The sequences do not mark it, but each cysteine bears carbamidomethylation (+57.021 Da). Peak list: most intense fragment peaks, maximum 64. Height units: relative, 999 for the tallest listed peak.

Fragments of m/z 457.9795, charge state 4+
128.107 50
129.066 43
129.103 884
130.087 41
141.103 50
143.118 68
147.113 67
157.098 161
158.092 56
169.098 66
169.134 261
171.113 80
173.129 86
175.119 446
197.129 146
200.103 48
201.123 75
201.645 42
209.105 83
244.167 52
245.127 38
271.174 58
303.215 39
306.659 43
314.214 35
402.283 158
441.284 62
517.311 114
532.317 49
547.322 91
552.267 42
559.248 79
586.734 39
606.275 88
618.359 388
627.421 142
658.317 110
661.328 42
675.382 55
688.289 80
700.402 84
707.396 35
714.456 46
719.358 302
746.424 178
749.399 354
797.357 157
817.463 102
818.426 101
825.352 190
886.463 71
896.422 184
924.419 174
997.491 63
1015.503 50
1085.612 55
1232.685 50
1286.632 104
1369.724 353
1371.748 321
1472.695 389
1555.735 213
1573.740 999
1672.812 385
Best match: GVVTADRDEHMTDVKR
How sure: 0.99
Other contenders: n/a
Modified residues: none; Molecular formula: C74H125N25O27S; Matched intensity: 55%; Source protein: NAD-dependent malic enzyme (SRIMR7_13035, A0ABY3YYS3); Location: 250-265
Annotated peaks:
  129.103 a(2)
  157.098 b(2)
  158.092 y(1)-NH3
  173.129 internal VT-CO
  175.119 y(1)
  201.123 internal VT
  201.645 y(3)²⁺
  303.215 y(2)
  402.283 y(3)
  517.311 y(4)
  552.267 b(15)³⁺
  606.275 b(11)²⁺
  618.359 y(5)
  749.399 y(6)
  886.463 y(7)
  997.491 y(8)-H2O
  1015.503 y(8)
  1286.632 y(10)
  1472.695 y(12)
  1555.735 y(13)-H2O
  1573.740 y(13)
  1672.812 y(14)

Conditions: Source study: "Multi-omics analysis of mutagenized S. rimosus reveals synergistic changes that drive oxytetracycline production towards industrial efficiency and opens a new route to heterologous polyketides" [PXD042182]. Species sampled: Streptomyces rimosus subsp. rimosus. Conditions of this sample: material: cells. Protein digestion was performed with trypsin. The experiment used Q Exactive HF as its mass spectrometer. The software merged each recognised isotope cluster into one peak at charge 1.